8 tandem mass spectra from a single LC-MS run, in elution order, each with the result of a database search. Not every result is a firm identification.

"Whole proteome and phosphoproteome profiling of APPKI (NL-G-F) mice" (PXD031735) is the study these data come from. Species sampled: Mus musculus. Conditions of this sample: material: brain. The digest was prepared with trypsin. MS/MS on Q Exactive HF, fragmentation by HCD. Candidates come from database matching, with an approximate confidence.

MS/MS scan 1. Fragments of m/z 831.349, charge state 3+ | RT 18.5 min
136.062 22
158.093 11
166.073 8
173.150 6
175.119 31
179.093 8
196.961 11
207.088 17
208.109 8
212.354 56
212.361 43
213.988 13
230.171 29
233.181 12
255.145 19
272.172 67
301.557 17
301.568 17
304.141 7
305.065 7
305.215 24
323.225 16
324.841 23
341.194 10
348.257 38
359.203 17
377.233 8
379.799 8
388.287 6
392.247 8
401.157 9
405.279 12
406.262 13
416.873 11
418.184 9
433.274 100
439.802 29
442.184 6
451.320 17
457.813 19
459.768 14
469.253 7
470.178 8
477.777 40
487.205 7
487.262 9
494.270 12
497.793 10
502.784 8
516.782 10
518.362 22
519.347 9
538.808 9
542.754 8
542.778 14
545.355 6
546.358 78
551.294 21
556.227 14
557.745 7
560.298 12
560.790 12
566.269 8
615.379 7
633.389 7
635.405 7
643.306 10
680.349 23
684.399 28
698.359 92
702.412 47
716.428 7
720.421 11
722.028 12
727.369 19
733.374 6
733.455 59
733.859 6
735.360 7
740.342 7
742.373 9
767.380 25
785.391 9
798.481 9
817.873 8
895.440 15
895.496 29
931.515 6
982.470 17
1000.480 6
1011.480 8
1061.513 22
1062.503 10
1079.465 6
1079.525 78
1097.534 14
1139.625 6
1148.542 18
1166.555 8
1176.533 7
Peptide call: [TMTpro]-QLSS[Phospho]PNHS[Phospho]PSQS[Phospho]PNQSPR
Est. probability: 0.80
Other candidates: [TMTpro]-QLSS[Phospho]PNHS[Phospho]PS[Phospho]QSPNQSPR (0.05)
The peaks do not settle the modification site.
Protein match: Formin-2 (Fmn2, Q9JL04)
Position in protein: 402-419
Annotation (best match): 433.27 [b_1], 698.36 [y_6], 1079.53 [y_10-H3PO4], 546.36 [b_2], 272.17 [y_2], 702.41 [b_4-H3PO4], 175.12 [y_1], 767.38 [y_7-H3PO4], 305.22 [tag ion], 680.35 [y_6-H2O], 518.36 [a_2], 255.15 [y_2-NH3], 1148.54 [b_7], 982.47 [y_9-H3PO4], 359.20 [y_3], 895.44 [y_8-H3PO4], 405.28 [a_1], 158.09 [y_1-NH3], 341.19 [y_3-H2O], 487.26 [y_4], 1011.48 [b_6], 469.25 [y_4-H2O], 615.38 [b_3-H2O], 305.07 [int. HS[Phospho]], 633.39 [b_3]

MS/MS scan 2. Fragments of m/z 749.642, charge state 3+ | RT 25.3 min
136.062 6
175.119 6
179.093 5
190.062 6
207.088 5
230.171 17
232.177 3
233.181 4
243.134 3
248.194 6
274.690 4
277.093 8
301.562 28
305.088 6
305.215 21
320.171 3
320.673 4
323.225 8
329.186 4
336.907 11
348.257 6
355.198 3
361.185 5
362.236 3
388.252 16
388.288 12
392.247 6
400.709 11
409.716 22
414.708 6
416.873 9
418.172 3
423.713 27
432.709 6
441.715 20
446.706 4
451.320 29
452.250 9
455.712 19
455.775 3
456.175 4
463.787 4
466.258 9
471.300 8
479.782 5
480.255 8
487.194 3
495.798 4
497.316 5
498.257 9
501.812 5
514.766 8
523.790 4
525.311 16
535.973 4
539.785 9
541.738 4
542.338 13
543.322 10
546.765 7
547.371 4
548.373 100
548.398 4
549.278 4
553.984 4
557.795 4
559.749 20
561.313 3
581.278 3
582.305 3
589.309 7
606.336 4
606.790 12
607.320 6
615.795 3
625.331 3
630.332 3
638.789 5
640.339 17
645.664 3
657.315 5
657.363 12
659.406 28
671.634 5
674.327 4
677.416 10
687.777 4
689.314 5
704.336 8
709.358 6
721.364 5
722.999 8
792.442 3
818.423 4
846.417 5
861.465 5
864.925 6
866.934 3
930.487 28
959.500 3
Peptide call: [TMTpro]-M[Oxidation]HDS[Phospho]HLS[Phospho]S[Phospho]DEPK[TMTpro]
Est. probability: 0.85
Other candidates: none
Calculated mass: 2245.9014 Da
Protein match: Excitatory amino acid transporter 2 (Slc1a2, P43006)
Position in protein: 18-29
Annotation: 548.37 [y_2], 451.32 [y_1], 659.41 [y_3-H2O], 305.22 [tag ion], 455.71 [b_5-H3PO4++], 640.34 [b_3-CH4SO], 525.31 [b_2-CH4SO], 677.42 [y_3], 452.25 [b_1], 704.34 [b_3], 589.31 [b_2], 861.47 [y_5-H3PO4], 274.69 [y_2++], 561.31 [a_2], 792.44 [y_4]

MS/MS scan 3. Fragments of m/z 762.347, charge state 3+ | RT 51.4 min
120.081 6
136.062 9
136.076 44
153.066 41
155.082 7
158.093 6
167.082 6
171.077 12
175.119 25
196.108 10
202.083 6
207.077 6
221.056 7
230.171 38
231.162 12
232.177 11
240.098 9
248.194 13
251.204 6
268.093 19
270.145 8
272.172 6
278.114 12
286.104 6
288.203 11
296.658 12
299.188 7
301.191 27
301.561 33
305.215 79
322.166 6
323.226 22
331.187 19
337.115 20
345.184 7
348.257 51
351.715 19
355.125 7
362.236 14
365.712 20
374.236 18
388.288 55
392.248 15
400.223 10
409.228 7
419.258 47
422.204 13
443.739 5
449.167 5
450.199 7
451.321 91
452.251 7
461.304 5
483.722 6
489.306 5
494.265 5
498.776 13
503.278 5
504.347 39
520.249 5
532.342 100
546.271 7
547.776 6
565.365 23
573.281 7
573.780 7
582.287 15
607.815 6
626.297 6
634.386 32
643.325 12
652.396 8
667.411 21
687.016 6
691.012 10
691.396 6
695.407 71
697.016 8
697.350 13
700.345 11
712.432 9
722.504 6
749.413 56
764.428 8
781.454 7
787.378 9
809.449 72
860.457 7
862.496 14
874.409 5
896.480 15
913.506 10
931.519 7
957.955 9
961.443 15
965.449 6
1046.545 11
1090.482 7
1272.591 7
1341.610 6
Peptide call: [+304.2071]-RAS[+79.9663]QSS[+79.9663]LESSSGPPC[+58.0055]IR with an M+1 precursor
Est. probability: 0.60
Other candidates: [+304.2071]-RAS[+79.9663]QS[+79.9663]SLESSSGPPC[+58.0055]IR with an M+1 precursor (0.15); [+304.2071]-RASQS[+79.9663]S[+79.9663]LESSSGPPC[+58.0055]IR with an M+1 precursor (0.10)
The peaks do not settle the modification site.
Protein match: Regulating synaptic membrane exocytosis protein 1 (Rims1, Q99NE5)
Position in protein: 1446-1462
Annotation (best match): 305.22 [tag ion], 301.19 [b_3-H3PO4++], 175.12 [y_1], 961.44 [y_9], 231.16 [b_1++], 643.33 [y_5], 288.20 [y_2], 700.35 [y_6], 787.38 [y_7], 546.27 [y_4], 1272.59 [y_12-H3PO4], 1090.48 [y_10], 626.30 [y_5-NH3], 322.17 [y_5++], 158.09 [y_1-NH3], 874.41 [y_8]

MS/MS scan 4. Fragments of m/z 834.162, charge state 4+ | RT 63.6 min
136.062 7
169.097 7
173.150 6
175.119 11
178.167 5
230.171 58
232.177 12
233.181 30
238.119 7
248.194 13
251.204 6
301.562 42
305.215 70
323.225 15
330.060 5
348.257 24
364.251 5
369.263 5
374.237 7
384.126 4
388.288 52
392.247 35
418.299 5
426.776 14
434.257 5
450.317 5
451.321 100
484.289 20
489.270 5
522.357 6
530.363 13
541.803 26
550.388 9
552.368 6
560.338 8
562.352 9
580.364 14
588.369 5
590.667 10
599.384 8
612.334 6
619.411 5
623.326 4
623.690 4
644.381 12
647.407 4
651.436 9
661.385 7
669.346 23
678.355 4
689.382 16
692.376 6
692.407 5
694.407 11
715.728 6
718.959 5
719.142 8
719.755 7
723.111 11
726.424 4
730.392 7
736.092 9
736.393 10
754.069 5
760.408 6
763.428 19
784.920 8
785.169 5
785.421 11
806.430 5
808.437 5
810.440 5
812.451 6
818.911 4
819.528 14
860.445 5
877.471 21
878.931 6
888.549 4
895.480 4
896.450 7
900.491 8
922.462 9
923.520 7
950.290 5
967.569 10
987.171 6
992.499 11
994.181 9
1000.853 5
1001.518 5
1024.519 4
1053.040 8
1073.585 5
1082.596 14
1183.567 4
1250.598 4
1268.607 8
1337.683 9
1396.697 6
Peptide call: [TMTpro]-K[TMTpro]DDDAS[Phospho]DK[TMTpro]VFEDNS[Phospho]NEK[TMTpro] with an M+1 precursor
Est. probability: 0.99
Other candidates: none
Calculated mass: 3331.6005 Da
Protein match: 17S U2 SnRNP complex component HTATSF1 (Htatsf1, Q8BGC0)
Position in protein: 692-708
Annotation: 451.32 [y_1], 305.22 [tag ion], 541.80 [b_4++], 669.35 [b_7-H3PO4++], 877.47 [y_5-H3PO4], 484.29 [b_3++], 763.43 [y_4-H3PO4], 580.36 [y_2], 426.78 [b_2++], 1082.60 [b_4], 694.41 [y_3], 992.50 [y_6-H3PO4], 967.57 [b_3], 562.35 [y_2-H2O], 1337.68 [b_7-H3PO4], 900.49 [y_10-H3PO4++], 1268.61 [y_8-H3PO4], 369.26 [b_1++], 623.33 [b_8+++], 647.41 [int. DK[TMTpro]V]

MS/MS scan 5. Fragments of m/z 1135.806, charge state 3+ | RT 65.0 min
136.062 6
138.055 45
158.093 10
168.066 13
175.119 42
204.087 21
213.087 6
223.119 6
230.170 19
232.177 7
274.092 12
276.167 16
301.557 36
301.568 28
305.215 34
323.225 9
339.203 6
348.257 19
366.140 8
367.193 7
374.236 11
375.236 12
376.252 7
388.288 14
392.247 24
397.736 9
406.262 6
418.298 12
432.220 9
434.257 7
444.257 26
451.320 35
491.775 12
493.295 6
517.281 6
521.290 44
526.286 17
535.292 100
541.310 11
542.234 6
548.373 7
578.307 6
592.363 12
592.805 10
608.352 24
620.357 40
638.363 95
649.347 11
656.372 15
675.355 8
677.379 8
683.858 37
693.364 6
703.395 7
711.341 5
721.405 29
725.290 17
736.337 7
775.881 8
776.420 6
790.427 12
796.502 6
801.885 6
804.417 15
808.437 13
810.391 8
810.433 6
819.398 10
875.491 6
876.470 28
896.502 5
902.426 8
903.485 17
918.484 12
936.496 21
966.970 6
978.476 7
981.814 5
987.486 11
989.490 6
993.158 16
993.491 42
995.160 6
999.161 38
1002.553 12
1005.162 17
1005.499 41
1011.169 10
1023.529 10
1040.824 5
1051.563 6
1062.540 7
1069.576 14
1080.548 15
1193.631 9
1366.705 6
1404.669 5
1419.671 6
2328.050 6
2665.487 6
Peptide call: [TMTpro]-SEVTSQSGLS[Phospho]NSS[Phospho]DS[Phospho]LDSSTRPPS[Phospho]VTR
Est. probability: 0.30
Other candidates: [TMTpro]-SEVTSQSGLSNS[Phospho]S[Phospho]DS[Phospho]LDSSTRPPS[Phospho]VTR (0.25); [TMTpro]-SEVTSQSGLS[Phospho]NS[Phospho]SDS[Phospho]LDSSTRPPS[Phospho]VTR (0.25); [TMTpro]-SEVTSQSGLS[Phospho]NS[Phospho]S[Phospho]DSLDSSTRPPS[Phospho]VTR (0.15)
The peaks do not settle the modification site.
Protein match: Disks large-associated protein 4 (Dlgap4, B1AZP2)
Position in protein: 597-623
Annotation (best match): 535.29 [y_10-H3PO4++], 638.36 [y_6-H3PO4], 521.29 [b_2], 175.12 [y_1], 993.49 [y_8], 620.36 [b_3], 305.22 [tag ion], 721.41 [b_4], 444.26 [y_4-H3PO4], 392.25 [b_1], 936.50 [b_6], 276.17 [y_2], 1080.55 [b_8], 1069.58 [y_10-H3PO4], 808.44 [b_5], 491.78 [y_9-H3PO4++], 790.43 [b_5-H2O], 592.36 [a_3], 918.48 [b_6-H2O], 375.24 [y_3], 649.35 [y_12-H3PO4++], 541.31 [y_5-H3PO4], 1023.53 [b_7], 592.81 [y_11-H3PO4++], 158.09 [y_1-NH3], 432.22 [int. SSTR], 397.74 [y_7-H3PO4++], 1193.63 [b_9], 703.40 [b_4-H2O], 736.34 [y_6], 1062.54 [b_8-H2O], 493.30 [a_2], 542.23 [y_4]

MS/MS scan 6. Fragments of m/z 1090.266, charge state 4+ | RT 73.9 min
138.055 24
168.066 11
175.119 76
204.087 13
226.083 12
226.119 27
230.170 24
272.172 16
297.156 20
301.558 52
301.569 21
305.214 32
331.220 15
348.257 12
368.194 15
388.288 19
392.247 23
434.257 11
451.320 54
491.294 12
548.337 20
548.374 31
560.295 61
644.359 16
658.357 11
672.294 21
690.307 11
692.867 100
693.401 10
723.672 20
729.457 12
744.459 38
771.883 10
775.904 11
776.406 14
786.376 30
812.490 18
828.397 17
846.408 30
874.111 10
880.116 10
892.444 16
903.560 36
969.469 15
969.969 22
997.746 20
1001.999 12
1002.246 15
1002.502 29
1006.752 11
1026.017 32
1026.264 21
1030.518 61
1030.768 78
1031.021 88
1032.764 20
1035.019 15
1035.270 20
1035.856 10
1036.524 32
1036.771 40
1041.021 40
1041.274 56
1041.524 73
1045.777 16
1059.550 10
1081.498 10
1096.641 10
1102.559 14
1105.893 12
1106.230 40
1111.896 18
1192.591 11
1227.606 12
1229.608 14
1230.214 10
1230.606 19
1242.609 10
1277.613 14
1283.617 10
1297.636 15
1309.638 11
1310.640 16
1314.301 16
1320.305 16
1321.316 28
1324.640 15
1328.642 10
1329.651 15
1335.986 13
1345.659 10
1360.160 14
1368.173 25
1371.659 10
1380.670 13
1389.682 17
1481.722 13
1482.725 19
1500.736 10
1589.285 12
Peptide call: [TMTpro]-SGGGSGGGAARPVS[Phospho]PS[Phospho]PSVLSEGRNEPELQLDEEQERR with an M+2 precursor
Est. probability: 0.30
Other candidates: [TMTpro]-SGGGSGGGAARPVS[Phospho]PSPSVLS[Phospho]EGRNEPELQLDEEQERR with an M+2 precursor (0.15); [TMTpro]-SGGGSGGGAARPVS[Phospho]PSPS[Phospho]VLSEGRNEPELQLDEEQERR with an M+2 precursor (0.15)
The peaks do not settle the modification site.
Annotation (best match): 692.87 [b_14-H3PO4++], 175.12 [y_1], 560.30 [b_11++], 305.21 [tag ion], 846.41 [y_6], 392.25 [b_1], 828.40 [y_6-H2O], 892.44 [b_9], 331.22 [y_2], 1102.56 [b_11-NH3], 658.36 [b_13++]

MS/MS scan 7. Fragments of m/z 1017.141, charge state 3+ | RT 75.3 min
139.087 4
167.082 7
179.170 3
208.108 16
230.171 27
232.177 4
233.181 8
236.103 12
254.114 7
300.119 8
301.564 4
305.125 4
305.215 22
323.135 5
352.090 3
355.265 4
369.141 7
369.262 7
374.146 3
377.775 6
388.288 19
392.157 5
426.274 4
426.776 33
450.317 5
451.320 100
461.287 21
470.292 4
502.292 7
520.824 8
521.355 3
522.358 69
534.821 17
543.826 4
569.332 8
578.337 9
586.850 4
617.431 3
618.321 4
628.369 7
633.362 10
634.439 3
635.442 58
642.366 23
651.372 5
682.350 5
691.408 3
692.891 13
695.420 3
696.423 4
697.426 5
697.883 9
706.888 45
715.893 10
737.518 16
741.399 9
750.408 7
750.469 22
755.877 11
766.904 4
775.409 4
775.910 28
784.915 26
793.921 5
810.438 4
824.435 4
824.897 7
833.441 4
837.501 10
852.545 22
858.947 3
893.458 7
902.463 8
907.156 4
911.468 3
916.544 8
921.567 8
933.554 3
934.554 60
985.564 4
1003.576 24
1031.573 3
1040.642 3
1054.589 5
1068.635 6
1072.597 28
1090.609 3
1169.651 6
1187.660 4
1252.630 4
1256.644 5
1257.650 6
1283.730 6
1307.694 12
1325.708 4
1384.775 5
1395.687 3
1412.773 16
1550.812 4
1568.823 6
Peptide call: [TMTpro]-K[TMTpro]DS[Phospho]FSQESS[Phospho]PSS[Phospho]PSDLAK[TMTpro]
Est. probability: 0.80
Other candidates: [TMTpro]-K[TMTpro]DSFS[Phospho]QESS[Phospho]PSS[Phospho]PSDLAK[TMTpro] (0.10)
The peaks do not settle the modification site.
Protein match: Protein piccolo (Pclo, Q9QYX7)
Position in protein: 1330-1347
Annotation (best match): 451.32 [y_1], 522.36 [y_2], 934.55 [y_6], 635.44 [y_3], 706.89 [b_7-H3PO4++], 426.78 [b_2++], 1003.58 [y_7-H3PO4], 642.37 [b_6-H3PO4++], 750.47 [y_4], 305.22 [tag ion], 852.55 [b_2], 461.29 [b_3-H3PO4++], 534.82 [b_4-H3PO4++], 1412.77 [b_7-H3PO4], 737.52 [b_1], 755.88 [b_7++], 837.50 [y_5], 578.34 [b_5-H3PO4++], 916.54 [y_6-H2O], 921.57 [b_3-H3PO4], 300.12 [int. PSD], 369.26 [b_1++], 750.41 [b_8-H3PO4++], 502.29 [y_7-H3PO4++], 1283.73 [b_6-H3PO4], 1068.64 [b_4-H3PO4], 682.35 [b_6-H2O++], 1187.66 [y_9-H3PO4], 618.32 [b_5-H2O++], 1090.61 [y_8-H3PO4], 352.09 [int. SS[Phospho]P], 617.43 [y_3-H2O]

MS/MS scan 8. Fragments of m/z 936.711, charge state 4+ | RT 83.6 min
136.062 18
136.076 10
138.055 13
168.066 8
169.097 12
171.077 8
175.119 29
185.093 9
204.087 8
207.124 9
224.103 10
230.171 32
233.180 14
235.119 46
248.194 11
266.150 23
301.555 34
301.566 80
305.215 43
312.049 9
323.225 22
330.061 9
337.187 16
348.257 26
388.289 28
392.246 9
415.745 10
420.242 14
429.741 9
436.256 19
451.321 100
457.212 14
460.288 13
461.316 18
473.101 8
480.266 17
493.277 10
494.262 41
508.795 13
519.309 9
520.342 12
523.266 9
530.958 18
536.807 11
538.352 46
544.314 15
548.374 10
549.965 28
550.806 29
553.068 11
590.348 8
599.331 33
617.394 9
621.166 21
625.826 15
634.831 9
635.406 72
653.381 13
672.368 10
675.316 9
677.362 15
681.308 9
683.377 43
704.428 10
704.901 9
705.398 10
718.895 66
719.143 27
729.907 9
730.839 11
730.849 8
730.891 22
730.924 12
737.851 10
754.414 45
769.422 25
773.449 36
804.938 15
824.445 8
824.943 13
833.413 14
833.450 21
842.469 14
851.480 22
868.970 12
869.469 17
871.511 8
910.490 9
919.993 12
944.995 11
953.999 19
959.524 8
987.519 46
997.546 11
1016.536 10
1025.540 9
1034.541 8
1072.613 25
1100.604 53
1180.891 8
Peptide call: [TMTpro]-RPGNEELPPAAATGATSLVAAPHSS[Phospho]SSS[Phospho]PSK[TMTpro] with an M+1 precursor
Est. probability: 0.15
Other candidates: [TMTpro]-RPGNEELPPAAATGATSLVAAPHSSSS[Phospho]S[Phospho]PSK[TMTpro] with an M+1 precursor (0.10); [TMTpro]-RPGNEELPPAAATGAT[Phospho]SLVAAPHSSSSS[Phospho]PSK[TMTpro] with an M+1 precursor (0.10); [TMTpro]-RPGNEELPPAAATGATSLVAAPHS[Phospho]SSSS[Phospho]PSK[TMTpro] with an M+1 precursor (0.10)
The peaks do not settle the modification site.
Annotation (best match): 451.32 [y_1], 635.41 [y_3], 718.90 [b_11++], 1100.60 [b_7], 987.52 [b_6], 538.35 [y_2], 754.41 [b_12++], 305.22 [tag ion], 683.38 [b_10++], 494.26 [b_6++], 599.33 [b_8++], 550.81 [b_7++], 1072.61 [a_7], 266.15 [int. PPA], 833.45 [b_14++], 954.00 [b_17-H2O++], 461.32 [b_1], 869.47 [b_15++ 13C], 337.19 [int. PPAA], 804.94 [b_13++], 824.94 [b_14-NH3++], 868.97 [b_15++], 520.34 [y_2-H2O], 704.43 [y_4-H3PO4], 617.39 [y_3-H2O], 910.49 [b_16-H2O++], 429.74 [b_5++], 824.45 [b_14-H2O++], 959.52 [a_6]